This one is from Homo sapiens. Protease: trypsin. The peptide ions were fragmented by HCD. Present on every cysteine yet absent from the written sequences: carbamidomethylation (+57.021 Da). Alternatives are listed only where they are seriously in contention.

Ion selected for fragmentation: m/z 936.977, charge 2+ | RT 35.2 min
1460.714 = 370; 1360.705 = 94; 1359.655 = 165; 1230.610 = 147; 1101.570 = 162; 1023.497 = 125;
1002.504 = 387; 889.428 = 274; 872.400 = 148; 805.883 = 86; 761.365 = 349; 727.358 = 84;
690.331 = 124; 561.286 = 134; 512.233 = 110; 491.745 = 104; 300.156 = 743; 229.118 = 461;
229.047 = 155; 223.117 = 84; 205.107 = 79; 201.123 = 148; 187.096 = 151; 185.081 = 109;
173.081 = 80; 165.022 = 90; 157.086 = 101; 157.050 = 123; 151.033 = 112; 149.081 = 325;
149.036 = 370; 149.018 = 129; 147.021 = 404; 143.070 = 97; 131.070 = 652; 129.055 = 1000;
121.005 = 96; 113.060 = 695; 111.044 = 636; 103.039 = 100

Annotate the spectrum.
561.286 -> y5, 690.331 -> y6, 761.365 -> y7, 889.428 -> y8, 1002.504 -> y9, 1101.570 -> y10, 1230.610 -> y11, 1359.655 -> y12, 1460.714 -> y13, 229.118 -> b2, 300.156 -> b3, 872.400 -> y8-NH3, 201.123 -> a2

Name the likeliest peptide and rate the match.
1. DLALTEEVIQAEGEEVK - high

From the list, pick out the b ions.
b2 and b3.